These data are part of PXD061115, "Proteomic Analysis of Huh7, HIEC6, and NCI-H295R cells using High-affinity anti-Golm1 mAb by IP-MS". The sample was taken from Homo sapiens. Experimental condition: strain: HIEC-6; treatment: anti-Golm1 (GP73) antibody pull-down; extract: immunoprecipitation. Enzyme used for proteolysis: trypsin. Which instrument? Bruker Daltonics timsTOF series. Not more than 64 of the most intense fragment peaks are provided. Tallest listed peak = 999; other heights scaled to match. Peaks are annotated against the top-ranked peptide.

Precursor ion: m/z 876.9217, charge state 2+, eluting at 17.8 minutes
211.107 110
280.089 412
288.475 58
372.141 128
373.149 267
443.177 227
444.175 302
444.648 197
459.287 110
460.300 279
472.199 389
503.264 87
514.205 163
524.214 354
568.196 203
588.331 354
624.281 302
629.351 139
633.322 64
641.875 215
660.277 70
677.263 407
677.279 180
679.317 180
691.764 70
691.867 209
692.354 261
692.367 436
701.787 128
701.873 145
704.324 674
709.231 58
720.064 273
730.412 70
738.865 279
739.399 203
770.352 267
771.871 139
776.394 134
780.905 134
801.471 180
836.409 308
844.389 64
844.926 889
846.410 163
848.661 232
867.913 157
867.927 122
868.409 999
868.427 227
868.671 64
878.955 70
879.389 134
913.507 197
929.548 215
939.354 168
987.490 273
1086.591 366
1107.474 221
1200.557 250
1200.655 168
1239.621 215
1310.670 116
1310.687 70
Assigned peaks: 372.141 b3+, 443.177 b4+, 459.287 y4+, 514.205 b5+, 588.331 y5+, 677.279 b6+, 704.324 b12++, 844.926 p-CH4SO++, 867.927 p-H2O++, 868.409 p-NH3++, 868.427 p-H2O++ iso1, 929.548 y8+, 1239.621 y10+, 1310.670 y11+
Potential peptides:
1) [+42.0106]-DVDAAYM[+15.9949]NKVELQAK - 0.80
2) none of these - 0.20